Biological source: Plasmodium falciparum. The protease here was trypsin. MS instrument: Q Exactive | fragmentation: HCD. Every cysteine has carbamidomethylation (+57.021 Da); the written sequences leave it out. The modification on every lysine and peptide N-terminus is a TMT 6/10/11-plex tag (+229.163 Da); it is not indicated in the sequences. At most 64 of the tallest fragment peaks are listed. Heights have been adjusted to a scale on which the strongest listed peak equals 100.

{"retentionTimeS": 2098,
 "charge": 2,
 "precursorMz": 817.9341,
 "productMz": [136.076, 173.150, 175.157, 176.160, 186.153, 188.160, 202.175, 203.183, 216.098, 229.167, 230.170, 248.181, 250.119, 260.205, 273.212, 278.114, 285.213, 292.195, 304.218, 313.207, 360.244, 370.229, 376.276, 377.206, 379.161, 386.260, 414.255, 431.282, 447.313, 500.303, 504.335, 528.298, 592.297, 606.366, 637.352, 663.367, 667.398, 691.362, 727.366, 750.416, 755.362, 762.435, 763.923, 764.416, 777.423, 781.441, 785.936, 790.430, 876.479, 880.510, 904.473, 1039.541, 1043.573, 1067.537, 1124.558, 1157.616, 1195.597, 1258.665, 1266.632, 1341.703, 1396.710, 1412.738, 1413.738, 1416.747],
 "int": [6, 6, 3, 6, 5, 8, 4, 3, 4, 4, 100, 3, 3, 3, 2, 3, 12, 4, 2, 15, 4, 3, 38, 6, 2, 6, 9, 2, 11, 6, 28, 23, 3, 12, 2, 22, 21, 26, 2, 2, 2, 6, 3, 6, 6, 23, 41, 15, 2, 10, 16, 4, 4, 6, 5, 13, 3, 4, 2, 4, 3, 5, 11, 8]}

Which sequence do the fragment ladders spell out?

The precursor has m/z 817.9341 and charge 2+, which gives a neutral mass of 1633.854 Da.

With water plus a proton (19.018) as the starting point, the y ladder from the C-terminus reads:
y1 376.276: +357.258 = K(+229.16)
y2 447.313: +71.037 = A
y3 504.335: +57.022 = G
y4 667.398: +163.063 = Y
y5 781.441: +114.043 = N
y6 880.510: +99.069 = V
y7 1043.573: +163.063 = Y
y8 1157.616: +114.043 = N
y9 1258.665: +101.049 = T
From the end of the y ladder to the whole peptide (MH+): 376.20 = M(+15.99) with the terminal +229.16

b-ion series, N-terminus onward, starting at 1.007 (a proton):
b1 377.206: +376.199 = M(+15.99) with the terminal +229.16
b3 592.297: +215.091 = a mass that would fit N + T, or Q + S
b4 755.362: +163.065 = Y

The assignment is M(ox)TNYVNYGAK, and calculation gives its mass as 1633.854 Da.

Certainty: very strong, 99%
Matched peaks: whole tag 230.170, prec-CH4SO 2+ 785.936, y1 376.276, y3 504.335, b4-CH4SO 691.362, y5 781.441, b3-CH4SO 528.298, y4 667.398, b6-CH4SO 904.473, b5-CH4SO 790.430, y8 1157.616, y2 447.313, y6 880.510, b2-CH4SO 414.255, b7-CH4SO 1067.537, b1 377.206, imm(Y) 136.076, y5-NH3 764.416, b8-CH4SO 1124.558, y7 1043.573, y9 1258.665, b9-CH4SO 1195.597, b3 592.297, b4 755.362, a4 727.366, internal TNY 379.161